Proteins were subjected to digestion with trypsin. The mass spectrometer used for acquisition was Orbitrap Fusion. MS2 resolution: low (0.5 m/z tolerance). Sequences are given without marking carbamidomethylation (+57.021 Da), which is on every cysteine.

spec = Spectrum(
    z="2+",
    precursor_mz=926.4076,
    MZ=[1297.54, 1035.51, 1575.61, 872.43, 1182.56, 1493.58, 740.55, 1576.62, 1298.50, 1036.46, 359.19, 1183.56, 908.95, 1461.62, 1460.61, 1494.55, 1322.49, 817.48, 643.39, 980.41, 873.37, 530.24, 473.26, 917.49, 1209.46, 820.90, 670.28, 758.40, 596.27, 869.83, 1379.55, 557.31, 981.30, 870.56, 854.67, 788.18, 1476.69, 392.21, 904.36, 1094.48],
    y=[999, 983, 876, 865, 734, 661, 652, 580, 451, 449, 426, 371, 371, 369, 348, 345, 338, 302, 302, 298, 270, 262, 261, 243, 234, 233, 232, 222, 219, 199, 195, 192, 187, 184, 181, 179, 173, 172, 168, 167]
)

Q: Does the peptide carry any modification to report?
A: None.

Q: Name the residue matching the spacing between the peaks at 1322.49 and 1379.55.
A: Observed 57.06, residue mass 57.02, matched to glycine (G).

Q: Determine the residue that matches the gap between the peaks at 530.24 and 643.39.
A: Subtraction gives 113.15, which matches the residue mass of leucine or isoleucine (L/I) (113.08).

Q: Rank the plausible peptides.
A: IYDYDFYNDLGNPDK (confidence 0.99)

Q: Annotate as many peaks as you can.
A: 359.19: y(3); 473.26: y(4); 530.24: y(5); 643.39: y(6); 758.40: y(7); 872.43: y(8); 1035.51: y(9); 1182.56: y(10); 1297.54: y(11); 1460.61: y(12); 1575.61: y(13); 869.83: y(14) 2+; 392.21: b(3); 670.28: b(5); 817.48: b(6); 980.41: b(7); 1094.48: b(8); 1209.46: b(9); 1322.49: b(10); 1379.55: b(11); 1493.58: b(12); 1476.69: b(12)-NH3; 917.49: precursor-H2O 2+; 873.37: y(8) isotope; 981.30: b(7) isotope; 1036.46: y(9) isotope; 1183.56: y(10) isotope; 1298.50: y(11) isotope; 1461.62: y(12) isotope; 1494.55: b(12) isotope; 1576.62: y(13) isotope

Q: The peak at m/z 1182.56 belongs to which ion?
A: The peak at m/z 1182.56 belongs to y(10), i.e. the last 10 residues (FYNDLGNPDK), charge 1+.

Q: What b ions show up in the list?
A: b3, b5, b6, b7, b8, b9, b10, b11 and b12.

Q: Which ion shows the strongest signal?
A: m/z: 1297.54 | Ion: y(11) | Description: the last 11 residues (DFYNDLGNPDK), charge 1+